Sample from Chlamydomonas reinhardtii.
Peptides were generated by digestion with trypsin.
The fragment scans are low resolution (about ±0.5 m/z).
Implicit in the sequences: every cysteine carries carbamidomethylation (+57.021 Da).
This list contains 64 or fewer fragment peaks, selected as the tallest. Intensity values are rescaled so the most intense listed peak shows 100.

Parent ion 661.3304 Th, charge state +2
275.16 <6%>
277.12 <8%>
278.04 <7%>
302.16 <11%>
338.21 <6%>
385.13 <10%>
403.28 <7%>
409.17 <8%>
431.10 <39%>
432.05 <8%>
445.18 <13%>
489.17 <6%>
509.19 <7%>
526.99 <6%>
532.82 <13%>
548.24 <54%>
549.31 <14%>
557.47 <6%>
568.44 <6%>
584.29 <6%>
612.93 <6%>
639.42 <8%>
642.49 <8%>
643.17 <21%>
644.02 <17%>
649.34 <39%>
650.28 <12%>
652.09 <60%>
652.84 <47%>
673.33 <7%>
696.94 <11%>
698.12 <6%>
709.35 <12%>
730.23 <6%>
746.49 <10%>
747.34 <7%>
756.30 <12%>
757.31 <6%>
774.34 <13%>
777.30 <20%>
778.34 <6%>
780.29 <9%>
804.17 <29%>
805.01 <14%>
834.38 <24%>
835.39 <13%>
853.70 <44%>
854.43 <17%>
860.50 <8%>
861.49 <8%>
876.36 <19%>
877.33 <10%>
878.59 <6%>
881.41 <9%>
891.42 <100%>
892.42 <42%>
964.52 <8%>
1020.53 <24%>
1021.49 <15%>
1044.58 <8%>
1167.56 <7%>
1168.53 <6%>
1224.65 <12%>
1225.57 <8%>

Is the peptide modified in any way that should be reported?
The answer is no.

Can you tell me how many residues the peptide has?
The peptide has 12 residues.

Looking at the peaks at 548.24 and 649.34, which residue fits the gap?
They sit 101.10 apart, and that matches threonine (T) (residue mass 101.05).

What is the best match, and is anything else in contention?
PGFEGGQTPLYR
Estimated confidence: 99%

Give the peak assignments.
y2 at 338.21; y4 at 548.24; y5 at 649.34; y6 at 777.30; y7 at 834.38; y8 at 891.42; y9 at 1020.53; y10 at 1167.56; y10(2+) at 584.29; y11 at 1224.65; y11(2+) at 612.93; b3 at 302.16; b4 at 431.10; b7 at 673.33; b8 at 774.34; b8-H2O at 756.30; a4 at 403.28; precursor-H2O(2+) at 652.09; b4 iso1 at 432.05; y4 iso1 at 549.31; y5 iso1 at 650.28; y6 iso1 at 778.34; y7 iso1 at 835.39; y8 iso1 at 892.42; y9 iso1 at 1021.49; y11 iso1 at 1225.57